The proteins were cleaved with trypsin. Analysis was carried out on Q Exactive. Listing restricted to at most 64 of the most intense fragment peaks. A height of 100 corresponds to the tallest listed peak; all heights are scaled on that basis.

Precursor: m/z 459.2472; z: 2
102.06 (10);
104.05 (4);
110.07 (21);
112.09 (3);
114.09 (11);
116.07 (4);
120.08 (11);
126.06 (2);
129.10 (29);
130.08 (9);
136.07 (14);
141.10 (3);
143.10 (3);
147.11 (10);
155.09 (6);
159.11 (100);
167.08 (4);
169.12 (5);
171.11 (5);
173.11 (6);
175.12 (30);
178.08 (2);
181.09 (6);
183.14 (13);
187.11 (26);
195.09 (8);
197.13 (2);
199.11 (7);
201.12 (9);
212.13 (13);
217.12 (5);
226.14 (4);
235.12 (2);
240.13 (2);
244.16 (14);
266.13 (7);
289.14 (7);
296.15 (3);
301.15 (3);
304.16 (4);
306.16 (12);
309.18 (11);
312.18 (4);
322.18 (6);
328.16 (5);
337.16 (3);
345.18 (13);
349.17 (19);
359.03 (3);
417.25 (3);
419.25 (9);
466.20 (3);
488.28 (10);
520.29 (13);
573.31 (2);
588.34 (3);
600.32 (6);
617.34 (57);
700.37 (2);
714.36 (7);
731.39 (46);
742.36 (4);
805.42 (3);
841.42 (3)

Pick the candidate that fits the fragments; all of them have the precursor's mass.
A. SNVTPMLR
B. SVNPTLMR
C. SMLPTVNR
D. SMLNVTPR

SVNPTLMR, labeled B.

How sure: high
Ion assignments: 175.12 y1, 306.16 y2, 419.25 y3, 520.29 y4, 617.34 y5, 309.18 y5++, 731.39 y6, 301.15 b3, 600.32 y5-NH3, 714.36 y6-NH3, 159.11 a2, 199.11 int. PT, 104.05 immonium M